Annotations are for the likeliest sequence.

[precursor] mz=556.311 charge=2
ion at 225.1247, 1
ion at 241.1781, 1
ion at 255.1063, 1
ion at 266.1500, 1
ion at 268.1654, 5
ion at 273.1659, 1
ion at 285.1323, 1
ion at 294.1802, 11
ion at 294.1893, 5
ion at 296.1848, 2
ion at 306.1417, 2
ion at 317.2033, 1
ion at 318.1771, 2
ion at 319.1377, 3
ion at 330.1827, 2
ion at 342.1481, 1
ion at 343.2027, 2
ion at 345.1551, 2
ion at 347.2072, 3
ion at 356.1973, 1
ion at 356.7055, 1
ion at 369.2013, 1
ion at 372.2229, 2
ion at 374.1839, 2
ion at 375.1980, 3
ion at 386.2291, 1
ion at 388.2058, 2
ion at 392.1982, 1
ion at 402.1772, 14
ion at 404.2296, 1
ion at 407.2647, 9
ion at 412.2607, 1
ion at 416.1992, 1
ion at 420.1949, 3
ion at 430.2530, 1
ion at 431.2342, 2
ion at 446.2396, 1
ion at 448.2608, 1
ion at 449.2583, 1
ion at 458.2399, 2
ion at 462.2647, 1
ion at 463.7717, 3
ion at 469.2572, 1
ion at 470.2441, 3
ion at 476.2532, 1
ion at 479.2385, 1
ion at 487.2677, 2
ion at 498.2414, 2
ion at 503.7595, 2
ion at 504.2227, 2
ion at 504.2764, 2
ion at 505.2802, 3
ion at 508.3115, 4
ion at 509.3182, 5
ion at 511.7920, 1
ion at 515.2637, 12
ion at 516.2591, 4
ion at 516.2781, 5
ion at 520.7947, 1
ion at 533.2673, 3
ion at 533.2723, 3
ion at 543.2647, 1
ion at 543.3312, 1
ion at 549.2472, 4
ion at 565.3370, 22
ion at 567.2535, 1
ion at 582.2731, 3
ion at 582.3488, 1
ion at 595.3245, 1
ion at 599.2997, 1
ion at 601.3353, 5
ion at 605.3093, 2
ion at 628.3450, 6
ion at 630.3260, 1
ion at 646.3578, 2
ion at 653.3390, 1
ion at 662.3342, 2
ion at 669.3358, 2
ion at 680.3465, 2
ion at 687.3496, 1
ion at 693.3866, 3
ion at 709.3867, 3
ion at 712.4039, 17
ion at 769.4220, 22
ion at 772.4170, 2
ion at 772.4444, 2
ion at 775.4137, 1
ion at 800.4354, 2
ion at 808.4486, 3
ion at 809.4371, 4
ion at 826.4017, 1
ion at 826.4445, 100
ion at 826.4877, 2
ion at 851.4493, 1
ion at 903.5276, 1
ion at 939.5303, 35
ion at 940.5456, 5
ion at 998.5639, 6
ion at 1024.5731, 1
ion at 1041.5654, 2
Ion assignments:
294.18 → y2
407.26 → y3
508.31 → y4
565.34 → y5
712.40 → y6
356.71 → y6²⁺
769.42 → y7
826.44 → y8
939.53 → y9
520.79 → y10²⁺
343.20 → b4
808.45 → y8-H2O
511.79 → y10-H2O²⁺
268.17 → b3-H2O
687.35 → b8-H2O
800.44 → b9-H2O
319.14 → GGFG internal
Sequence: ATLGGFGTIFK
Probability correct: 0.99
Not ruled out: none close
Modified residues: none; Bonds covered: 9 of 10; Protein's organism: Caulobacter vibrioides; Measured neutral mass: 1110.607 Da; Residues whose order the peaks leave open: F10-K11

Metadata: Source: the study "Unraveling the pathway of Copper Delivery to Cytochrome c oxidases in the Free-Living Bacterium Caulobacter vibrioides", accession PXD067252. Material from Caulobacter vibrioides NA1000 was analysed. Experimental condition: strain: NA1000; material: whole cells. Cleaved with trypsin. Which instrument? timsTOF Pro.